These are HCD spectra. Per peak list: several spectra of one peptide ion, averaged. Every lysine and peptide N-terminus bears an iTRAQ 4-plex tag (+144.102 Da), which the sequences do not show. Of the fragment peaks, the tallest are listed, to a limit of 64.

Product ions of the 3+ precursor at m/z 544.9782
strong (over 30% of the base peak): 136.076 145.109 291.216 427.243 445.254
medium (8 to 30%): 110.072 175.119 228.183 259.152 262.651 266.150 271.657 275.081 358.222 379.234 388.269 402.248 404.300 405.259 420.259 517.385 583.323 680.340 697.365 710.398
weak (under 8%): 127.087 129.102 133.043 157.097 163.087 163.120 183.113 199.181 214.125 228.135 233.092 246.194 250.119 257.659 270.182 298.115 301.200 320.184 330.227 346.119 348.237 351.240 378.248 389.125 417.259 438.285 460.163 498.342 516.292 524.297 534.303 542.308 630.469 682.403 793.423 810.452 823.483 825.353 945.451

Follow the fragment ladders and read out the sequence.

Precursor neutral mass is 1631.913 Da (m/z 544.9782, charge state 3+).

We read the y series from the C-terminus, starting from water plus a proton (19.018):
y1 291.216: +272.198 = K(+144.10)
y2 420.259: +129.043 = E
y3 583.323: +163.064 = Y
y4 697.365: +114.042 = N
y5 810.452: +113.087 = L/I
Beyond the last y ion, up to the whole peptide (MH+): 822.47 = unidentified residues

Reading from the N-terminal end, the b series starts at a proton (1.007):
b1 259.152: +258.145 = N with the terminal +144.10
b2 358.222: +99.070 = V
b3 445.254: +87.032 = S
b4 542.308: +97.054 = P
b6 710.398: +168.090 = a gap that may be A + P (this step gives no order)
b7 823.483: +113.085 = L/I

Combined: NVSP{168.090}LLNYEK. These steps give only the mass of each gap. Each L may be isoleucine.

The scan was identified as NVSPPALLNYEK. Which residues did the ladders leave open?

Gap 168.090 -> PA (168.090)
Total: 1631.913 Da calculated, 1631.913 Da from the precursor.

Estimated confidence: 0.99
Annotated peaks: 136.076 -> immonium Y | 145.109 -> intact tag | 228.135 -> int LN | 259.152 -> b1 | 266.150 -> int PPA | 291.216 -> y1 | 330.227 -> a2 | 358.222 -> b2 | 379.234 -> int PPAL | 402.248 -> y2-H2O | 417.259 -> a3 | 420.259 -> y2 | 427.243 -> b3-H2O | 445.254 -> b3 | 524.297 -> b4-H2O | 542.308 -> b4 | 583.323 -> y3 | 680.340 -> y4-NH3 | 682.403 -> a6 | 697.365 -> y4 | 710.398 -> b6 | 793.423 -> y5-NH3 | 810.452 -> y5 | 823.483 -> b7